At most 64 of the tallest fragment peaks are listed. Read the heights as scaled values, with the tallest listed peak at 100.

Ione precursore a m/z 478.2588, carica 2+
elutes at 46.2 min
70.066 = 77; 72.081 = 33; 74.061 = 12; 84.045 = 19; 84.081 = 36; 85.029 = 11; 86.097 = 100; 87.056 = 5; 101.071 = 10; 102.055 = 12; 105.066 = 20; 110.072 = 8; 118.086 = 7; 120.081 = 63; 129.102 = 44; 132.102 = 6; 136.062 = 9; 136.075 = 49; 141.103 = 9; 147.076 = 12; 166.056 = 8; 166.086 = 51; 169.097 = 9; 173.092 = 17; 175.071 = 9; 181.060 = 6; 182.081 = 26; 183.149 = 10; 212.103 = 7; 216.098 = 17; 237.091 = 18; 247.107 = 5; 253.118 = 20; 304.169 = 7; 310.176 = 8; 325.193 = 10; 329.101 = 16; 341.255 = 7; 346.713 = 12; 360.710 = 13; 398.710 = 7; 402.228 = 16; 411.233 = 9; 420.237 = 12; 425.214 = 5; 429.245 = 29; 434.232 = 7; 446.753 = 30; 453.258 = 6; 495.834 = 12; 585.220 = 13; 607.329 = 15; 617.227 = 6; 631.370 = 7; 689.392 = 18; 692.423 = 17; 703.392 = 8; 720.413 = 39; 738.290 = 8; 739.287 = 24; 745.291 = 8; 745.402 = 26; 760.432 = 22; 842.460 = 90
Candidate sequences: {"KVITSSSSF": "90%"}
Molecular formula: C42H70N10O15; Calculated monoisotopic mass: 954.5022 Da; Precursor error: +0.9 ppm; Share of listed intensity explained: 26%; Bond coverage: 3 of 8; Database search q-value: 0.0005; Source protein: Zinc finger protein 721 (ZNF721, Q8TF20); Taxon: Homo sapiens; Neutral mass: 954.503 Da
Peak assignments: [(166.086, "y1"), (253.118, "y2"), (341.255, "b3"), (703.392, "b7"), (72.081, "imm. V"), (74.061, "imm. T"), (84.081, "imm. K-NH3"), (86.097, "imm. L/I"), (120.081, "imm. F")]

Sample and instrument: Sample organism: Homo sapiens. The sample: extract: MHC class I immunoprecipitated peptides. There was no protease digestion in this experiment. MS instrument: orbitrap.